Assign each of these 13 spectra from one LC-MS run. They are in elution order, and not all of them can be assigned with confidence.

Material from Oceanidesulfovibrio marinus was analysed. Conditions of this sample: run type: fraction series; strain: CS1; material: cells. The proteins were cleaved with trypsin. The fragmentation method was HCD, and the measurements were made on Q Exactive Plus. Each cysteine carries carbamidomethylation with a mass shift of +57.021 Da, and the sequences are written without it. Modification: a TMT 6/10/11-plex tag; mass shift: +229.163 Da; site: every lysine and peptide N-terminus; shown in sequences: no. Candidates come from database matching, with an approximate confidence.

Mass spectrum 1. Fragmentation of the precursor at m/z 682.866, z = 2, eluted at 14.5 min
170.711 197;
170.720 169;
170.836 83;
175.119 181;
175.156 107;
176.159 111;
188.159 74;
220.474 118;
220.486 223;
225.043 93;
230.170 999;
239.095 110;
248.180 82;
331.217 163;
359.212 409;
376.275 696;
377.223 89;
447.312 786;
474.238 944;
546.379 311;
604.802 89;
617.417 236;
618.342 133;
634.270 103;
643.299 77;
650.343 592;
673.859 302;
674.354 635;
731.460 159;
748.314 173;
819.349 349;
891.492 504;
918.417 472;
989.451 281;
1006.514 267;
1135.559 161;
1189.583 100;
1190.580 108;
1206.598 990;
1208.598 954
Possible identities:
1. EDCNAVAK (very strong, 99%)
Backbone bonds with an ion: 7 of 7
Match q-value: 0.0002
Ions assigned: whole tag = 230.170 | a1 = 331.217 | b1 = 359.212 | y1 = 376.275 | y2 = 447.312 | b2 = 474.238 | y3 = 546.379 | y4 = 617.417 | b3 = 634.270 | prec-H2O^2 = 673.859 | prec-NH3^2 = 674.354 | y5 = 731.460 | b4 = 748.314 | b5 = 819.349 | y6 = 891.492 | b6 = 918.417 | b7 = 989.451 | y7 = 1006.514

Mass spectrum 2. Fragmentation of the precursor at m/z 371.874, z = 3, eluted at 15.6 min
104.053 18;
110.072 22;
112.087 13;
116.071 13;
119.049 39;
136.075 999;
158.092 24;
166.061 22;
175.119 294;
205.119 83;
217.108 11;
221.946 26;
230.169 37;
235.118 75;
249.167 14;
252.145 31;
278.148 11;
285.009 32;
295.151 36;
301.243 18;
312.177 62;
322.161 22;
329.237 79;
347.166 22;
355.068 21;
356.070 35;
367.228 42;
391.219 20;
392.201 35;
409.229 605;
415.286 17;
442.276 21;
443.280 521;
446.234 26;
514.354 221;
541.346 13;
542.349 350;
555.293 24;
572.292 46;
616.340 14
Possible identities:
1. HMGLVGDR (strong, 90%)
Backbone bonds with an ion: 6 of 7
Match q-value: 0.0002
Ions assigned: imm(M) = 104.053 | imm(H) = 110.072 | imm(R-NH3) = 112.087 | y1-NH3 = 158.092 | y1 = 175.119 | whole tag = 230.169 | b3^2 = 278.148 | y3 = 347.166 | b1 = 367.228 | y4 = 446.234 | b3 = 555.293 | y6 = 616.340

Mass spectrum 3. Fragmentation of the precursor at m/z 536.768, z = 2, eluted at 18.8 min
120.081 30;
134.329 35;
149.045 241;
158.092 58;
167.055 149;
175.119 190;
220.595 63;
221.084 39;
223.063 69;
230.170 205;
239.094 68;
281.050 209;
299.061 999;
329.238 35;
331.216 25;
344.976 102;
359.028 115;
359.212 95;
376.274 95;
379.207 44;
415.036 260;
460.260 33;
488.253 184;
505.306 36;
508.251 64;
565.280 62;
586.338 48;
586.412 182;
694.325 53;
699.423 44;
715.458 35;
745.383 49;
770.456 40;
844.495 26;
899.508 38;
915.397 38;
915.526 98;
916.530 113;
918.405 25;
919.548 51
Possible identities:
1. YGDEFGR (strong, 90%)
Backbone bonds with an ion: 3 of 6
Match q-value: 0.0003
Ions assigned: imm(F) = 120.081 | y1-NH3 = 158.092 | y1 = 175.119 | whole tag = 230.170 | y3 = 379.207 | y4 = 508.251 | b3 = 565.280 | b4 = 694.325

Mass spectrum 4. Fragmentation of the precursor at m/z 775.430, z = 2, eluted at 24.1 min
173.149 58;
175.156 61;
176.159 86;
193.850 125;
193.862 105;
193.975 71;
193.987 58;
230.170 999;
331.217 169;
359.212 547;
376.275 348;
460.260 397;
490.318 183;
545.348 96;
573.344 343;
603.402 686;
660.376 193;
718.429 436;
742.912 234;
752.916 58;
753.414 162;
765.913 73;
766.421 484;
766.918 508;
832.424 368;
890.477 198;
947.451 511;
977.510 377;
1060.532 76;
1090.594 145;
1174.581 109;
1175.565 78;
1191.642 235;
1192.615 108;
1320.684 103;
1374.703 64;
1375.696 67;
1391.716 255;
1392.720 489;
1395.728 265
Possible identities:
1. ETISGDDLNK (very strong, 99%)
Backbone bonds with an ion: 8 of 9
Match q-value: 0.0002
Ions assigned: whole tag = 230.170 | a1 = 331.217 | b1 = 359.212 | y1 = 376.275 | b2 = 460.260 | y2 = 490.318 | a3 = 545.348 | b3 = 573.344 | y3 = 603.402 | b4 = 660.376 | y4 = 718.429 | prec-H2O^2 = 766.421 | prec-NH3^2 = 766.918 | b6 = 832.424 | y6 = 890.477 | b7 = 947.451 | y7 = 977.510 | b8 = 1060.532 | y8 = 1090.594 | b9 = 1174.581 | y9 = 1191.642

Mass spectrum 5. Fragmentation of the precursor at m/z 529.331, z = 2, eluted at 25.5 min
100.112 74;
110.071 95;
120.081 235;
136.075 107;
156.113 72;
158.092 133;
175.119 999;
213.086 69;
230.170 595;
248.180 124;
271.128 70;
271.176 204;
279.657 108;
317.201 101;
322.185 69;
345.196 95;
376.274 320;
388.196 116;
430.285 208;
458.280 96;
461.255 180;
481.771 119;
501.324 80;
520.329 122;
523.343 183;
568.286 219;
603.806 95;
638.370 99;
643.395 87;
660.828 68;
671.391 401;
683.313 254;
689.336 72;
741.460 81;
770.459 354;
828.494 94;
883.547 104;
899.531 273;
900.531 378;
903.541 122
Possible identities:
1. SGSPIVLR (very strong, 99%)
Backbone bonds with an ion: 5 of 7
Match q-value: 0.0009
Ions assigned: y1-NH3 = 158.092 | y1 = 175.119 | whole tag = 230.170 | y2-NH3 = 271.176 | b1 = 317.201 | b3 = 461.255 | prec-H2O^2 = 520.329 | a5 = 643.395 | b5 = 671.391 | y7 = 741.460 | b6 = 770.459 | b7 = 883.547

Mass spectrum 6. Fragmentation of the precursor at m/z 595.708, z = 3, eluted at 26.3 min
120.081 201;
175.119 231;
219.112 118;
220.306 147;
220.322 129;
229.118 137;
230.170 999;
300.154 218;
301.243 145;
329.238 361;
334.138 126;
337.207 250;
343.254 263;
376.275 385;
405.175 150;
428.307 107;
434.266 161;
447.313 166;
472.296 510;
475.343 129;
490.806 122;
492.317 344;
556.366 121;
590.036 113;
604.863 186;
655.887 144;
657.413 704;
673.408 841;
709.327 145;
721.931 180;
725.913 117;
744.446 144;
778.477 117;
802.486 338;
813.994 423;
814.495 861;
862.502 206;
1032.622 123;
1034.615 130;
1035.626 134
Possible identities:
1. LEPGKPTEVK (very strong, 99%)
Backbone bonds with an ion: 5 of 9
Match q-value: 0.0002
Ions assigned: whole tag = 230.170 | b1 = 343.254 | y1 = 376.275 | b2 = 472.296 | y2 = 475.343 | b5^2 = 492.317 | KPT internal = 556.366 | prec-NH3^3 = 590.036 | b8^2 = 655.887 | y8^2 = 657.413 | y9^2 = 721.931 | y5 = 802.486

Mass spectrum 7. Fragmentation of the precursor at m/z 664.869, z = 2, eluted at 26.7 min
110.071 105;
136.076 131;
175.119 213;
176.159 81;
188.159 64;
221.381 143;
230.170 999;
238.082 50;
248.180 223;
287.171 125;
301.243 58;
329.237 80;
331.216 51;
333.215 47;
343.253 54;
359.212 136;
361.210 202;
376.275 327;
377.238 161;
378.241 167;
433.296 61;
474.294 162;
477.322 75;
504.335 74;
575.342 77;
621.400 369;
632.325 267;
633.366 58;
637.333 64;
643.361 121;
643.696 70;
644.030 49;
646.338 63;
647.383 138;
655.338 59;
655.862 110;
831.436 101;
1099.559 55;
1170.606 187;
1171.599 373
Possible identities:
1. EGSYWTK (moderate, 70%)
2. FAETM[+15.9949]AGK (very weak, 10%)
3. anything else (very weak, 20%)
Different peptides fit this precursor.
Ions assigned, assuming the first: imm(Y) = 136.076 | whole tag = 230.170 | a1 = 331.216 | b1 = 359.212 | y1 = 376.275 | y2 = 477.322 | prec-H2O^2 = 655.862

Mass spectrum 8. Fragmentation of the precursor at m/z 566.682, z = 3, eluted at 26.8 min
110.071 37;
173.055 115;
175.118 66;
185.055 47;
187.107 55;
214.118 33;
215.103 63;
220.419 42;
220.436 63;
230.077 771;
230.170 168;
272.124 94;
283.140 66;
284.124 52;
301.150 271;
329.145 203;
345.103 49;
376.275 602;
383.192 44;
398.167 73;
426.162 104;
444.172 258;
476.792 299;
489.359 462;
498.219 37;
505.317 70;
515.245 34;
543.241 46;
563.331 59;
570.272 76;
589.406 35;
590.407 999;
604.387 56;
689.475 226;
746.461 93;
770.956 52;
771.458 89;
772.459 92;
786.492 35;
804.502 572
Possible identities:
1. AARPVIDAAVEK (strong, 90%)
Backbone bonds with an ion: 4 of 11
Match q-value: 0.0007
Ions assigned: whole tag = 230.170 | y1 = 376.275 | b7^2 = 476.792 | y2 = 505.317 | y3 = 604.387 | y5 = 746.461

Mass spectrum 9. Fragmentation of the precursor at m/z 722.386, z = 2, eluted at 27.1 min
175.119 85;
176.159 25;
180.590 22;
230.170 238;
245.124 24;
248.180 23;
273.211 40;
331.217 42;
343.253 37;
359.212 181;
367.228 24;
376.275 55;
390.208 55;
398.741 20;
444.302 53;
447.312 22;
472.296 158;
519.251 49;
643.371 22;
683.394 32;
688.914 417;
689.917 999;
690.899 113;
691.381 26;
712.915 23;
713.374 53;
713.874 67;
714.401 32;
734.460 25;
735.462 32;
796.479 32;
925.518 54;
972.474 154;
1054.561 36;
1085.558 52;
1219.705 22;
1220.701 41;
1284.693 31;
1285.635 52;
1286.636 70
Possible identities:
1. ELPNLEEQSR (very strong, 99%)
Backbone bonds with an ion: 7 of 9
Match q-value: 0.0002
Ions assigned: y1 = 175.119 | whole tag = 230.170 | y2-NH3 = 245.124 | a1 = 331.217 | b1 = 359.212 | y3 = 390.208 | a2 = 444.302 | b2 = 472.296 | y4 = 519.251 | b4 = 683.394 | prec-H2O^2 = 713.374 | prec-NH3^2 = 713.874 | b5 = 796.479 | b6 = 925.518 | y8 = 972.474 | b7 = 1054.561 | y9 = 1085.558

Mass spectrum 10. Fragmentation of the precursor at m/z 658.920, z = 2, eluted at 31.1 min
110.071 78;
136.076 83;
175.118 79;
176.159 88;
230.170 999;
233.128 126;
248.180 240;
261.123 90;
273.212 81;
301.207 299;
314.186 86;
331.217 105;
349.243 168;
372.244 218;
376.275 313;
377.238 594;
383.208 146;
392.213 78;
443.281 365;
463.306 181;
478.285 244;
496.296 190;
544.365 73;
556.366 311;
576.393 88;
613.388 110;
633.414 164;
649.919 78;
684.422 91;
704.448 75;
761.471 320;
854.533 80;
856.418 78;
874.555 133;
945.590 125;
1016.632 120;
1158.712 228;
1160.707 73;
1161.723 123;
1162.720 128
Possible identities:
1. AAALGAGLSK (very strong, 99%)
Backbone bonds with an ion: 9 of 9
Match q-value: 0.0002
Ions assigned: whole tag = 230.170 | a1 = 273.212 | b1 = 301.207 | b2 = 372.244 | y1 = 376.275 | b3 = 443.281 | y2 = 463.306 | b4 = 556.366 | y3 = 576.393 | b5 = 613.388 | y4 = 633.414 | prec-H2O^2 = 649.919 | b6 = 684.422 | y5 = 704.448 | y6 = 761.471 | b8 = 854.533 | y7 = 874.555 | y8 = 945.590 | y9 = 1016.632

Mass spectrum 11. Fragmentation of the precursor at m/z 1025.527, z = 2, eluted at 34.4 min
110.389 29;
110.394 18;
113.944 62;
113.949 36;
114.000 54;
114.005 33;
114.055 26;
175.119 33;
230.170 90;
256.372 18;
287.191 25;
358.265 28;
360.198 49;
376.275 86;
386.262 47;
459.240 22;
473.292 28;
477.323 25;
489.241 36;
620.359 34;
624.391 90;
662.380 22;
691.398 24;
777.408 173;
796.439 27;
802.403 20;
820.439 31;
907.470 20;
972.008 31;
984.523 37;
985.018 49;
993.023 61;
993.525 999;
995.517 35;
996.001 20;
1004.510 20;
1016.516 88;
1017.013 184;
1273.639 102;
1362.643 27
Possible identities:
1. GVSFAESM[+15.9949]AQGDFTK as its M+1 isotope (strong, 90%)
Backbone bonds with an ion: 11 of 14
Ions assigned: whole tag = 230.170 | b1 = 287.191 | a2 = 358.265 | y1 = 376.275 | b2 = 386.262 | b3 = 473.292 | y2 = 477.323 | b4 = 620.359 | y3 = 624.391 | b5 = 691.398 | y5 = 796.439 | b6 = 820.439 | b7 = 907.470 | prec-CH4SO^2 = 993.023 | prec-CH4SO^2 M+1 = 993.525 | prec-NH3^2 = 1016.516 | prec-NH3^2 M+1 = 1017.013

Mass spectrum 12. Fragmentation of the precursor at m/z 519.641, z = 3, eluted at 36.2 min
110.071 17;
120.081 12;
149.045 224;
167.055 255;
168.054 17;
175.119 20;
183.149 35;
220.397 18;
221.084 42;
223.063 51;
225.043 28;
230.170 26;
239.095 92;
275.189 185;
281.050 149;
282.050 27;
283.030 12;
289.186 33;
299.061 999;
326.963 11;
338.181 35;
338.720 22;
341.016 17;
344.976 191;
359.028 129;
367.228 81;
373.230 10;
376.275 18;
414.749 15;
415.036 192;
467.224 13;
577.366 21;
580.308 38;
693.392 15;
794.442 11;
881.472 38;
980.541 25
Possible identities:
1. HPIVSTILEYR (strong, 90%)
Backbone bonds with an ion: 9 of 10
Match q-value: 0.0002
Ions assigned: imm(H) = 110.071 | y1 = 175.119 | whole tag = 230.170 | b3^2 = 289.186 | y2 = 338.181 | b4^2 = 338.720 | b1 = 367.228 | b5-H2O^2 = 373.230 | y3 = 467.224 | b3 = 577.366 | y4 = 580.308 | y5 = 693.392 | y6 = 794.442 | y7 = 881.472 | y8 = 980.541

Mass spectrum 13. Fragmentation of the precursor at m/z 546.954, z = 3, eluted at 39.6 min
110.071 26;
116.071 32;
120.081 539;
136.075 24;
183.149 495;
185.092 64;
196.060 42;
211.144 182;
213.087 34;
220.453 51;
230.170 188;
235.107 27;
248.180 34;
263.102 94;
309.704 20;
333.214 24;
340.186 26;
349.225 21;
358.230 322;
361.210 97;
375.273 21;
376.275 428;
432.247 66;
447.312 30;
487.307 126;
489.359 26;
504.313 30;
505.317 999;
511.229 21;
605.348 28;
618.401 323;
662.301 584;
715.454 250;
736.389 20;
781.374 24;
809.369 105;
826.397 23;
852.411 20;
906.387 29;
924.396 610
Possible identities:
1. MADDFDPIEK (very strong, 99%)
Backbone bonds with an ion: 8 of 9
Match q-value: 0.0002
Ions assigned: imm(F) = 120.081 | PI-CO internal = 183.149 | DP-CO internal = 185.092 | PI internal = 211.144 | DP internal = 213.087 | whole tag = 230.170 | DF-CO internal = 235.107 | DF internal = 263.102 | y3^2 = 309.704 | a1 = 333.214 | PIE internal = 340.186 | y4-H2O^2 = 349.225 | y4^2 = 358.230 | b1 = 361.210 | y1 = 376.275 | b2 = 432.247 | y2-H2O = 487.307 | y2 = 505.317 | y3 = 618.401 | b4 = 662.301 | y4 = 715.454 | a5 = 781.374 | b5 = 809.369 | b6-H2O = 906.387 | b6 = 924.396